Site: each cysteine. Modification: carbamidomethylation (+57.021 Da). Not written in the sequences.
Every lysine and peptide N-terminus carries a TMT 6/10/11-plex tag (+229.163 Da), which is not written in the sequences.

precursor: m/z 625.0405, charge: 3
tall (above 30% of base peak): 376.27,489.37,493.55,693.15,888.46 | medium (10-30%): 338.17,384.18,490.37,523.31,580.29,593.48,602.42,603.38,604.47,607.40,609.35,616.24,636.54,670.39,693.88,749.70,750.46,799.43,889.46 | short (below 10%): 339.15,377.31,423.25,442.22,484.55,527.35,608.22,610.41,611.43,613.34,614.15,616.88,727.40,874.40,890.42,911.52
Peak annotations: y1 +K (376.27), y2 +L (489.37), y3 +I (602.42), y9 2+ (607.40), b10 2+ (636.54), b11 2+ +I (693.15), b12 2+ +L (749.70), y7 2+ or b7 2+ (493.55), b6 or y6 (888.46), y1 isotope (377.31), y2 isotope (490.37)
Candidates, best first:
1. SELTEVPASQILK (probable)
Modifications: only the fixed ones | Elemental formula: C78[13C]8H147N17[15N]2O26 | Calculated mass: 1872.0974 Da | Error: +1.2 ppm | Matched intensity: 52% | Bond coverage: 4 of 12 | Neutral mass: 1872.100 Da | Order taken from the database: S1-T4, E5-Q10

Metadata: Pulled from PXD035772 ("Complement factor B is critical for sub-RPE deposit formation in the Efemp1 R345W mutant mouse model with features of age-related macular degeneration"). Organism(s): Mus musculus. The sample was digested using trypsin. The measurements used Orbitrap Fusion Lumos as the mass spectrometer and CID for fragmentation. Fragments were measured at unit resolution, so match them within 0.5 m/z.